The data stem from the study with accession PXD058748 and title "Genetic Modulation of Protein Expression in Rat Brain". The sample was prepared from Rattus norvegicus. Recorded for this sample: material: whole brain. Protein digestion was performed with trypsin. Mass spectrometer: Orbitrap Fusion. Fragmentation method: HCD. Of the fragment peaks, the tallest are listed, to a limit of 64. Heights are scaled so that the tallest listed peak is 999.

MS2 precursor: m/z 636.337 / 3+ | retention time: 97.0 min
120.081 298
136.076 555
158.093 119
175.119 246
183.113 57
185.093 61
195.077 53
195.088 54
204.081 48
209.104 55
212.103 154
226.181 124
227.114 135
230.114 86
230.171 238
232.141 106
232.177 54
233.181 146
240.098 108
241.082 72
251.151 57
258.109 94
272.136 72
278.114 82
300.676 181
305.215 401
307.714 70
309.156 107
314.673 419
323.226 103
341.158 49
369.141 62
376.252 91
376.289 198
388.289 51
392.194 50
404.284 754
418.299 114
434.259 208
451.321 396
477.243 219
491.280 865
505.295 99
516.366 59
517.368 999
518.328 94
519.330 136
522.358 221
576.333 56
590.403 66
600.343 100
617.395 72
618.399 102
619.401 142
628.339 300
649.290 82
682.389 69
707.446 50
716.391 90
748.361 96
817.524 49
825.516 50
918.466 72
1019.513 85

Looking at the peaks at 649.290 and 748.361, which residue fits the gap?
The gap amounts to 99.071; the matching residue is valine (V) at residue mass 99.068.

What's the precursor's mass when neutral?
1905.989 Da, obtained as 3 × (m/z − 1.00728).

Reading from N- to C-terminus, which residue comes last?
Arginine, i.e. R.

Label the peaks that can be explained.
{"imm. F": 120.08, "y1-NH3": 158.09, "y1": 175.12, "y2-NH3": 272.14, "intact tag": 305.22, "b3^2": 314.67, "b1": 376.25, "y4": 477.24, "b2": 491.28, "a3": 600.34, "b3": 628.34, "y6": 649.29, "y7": 748.36, "y9": 918.47, "y10": 1019.51}

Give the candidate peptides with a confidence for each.
1) (+304.21)-ADHLFTGIVGDTSNR	99%

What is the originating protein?
RCG36571 (rCG_36571, A6JSD3), residues 61 to 75 (shared; other genes: 1).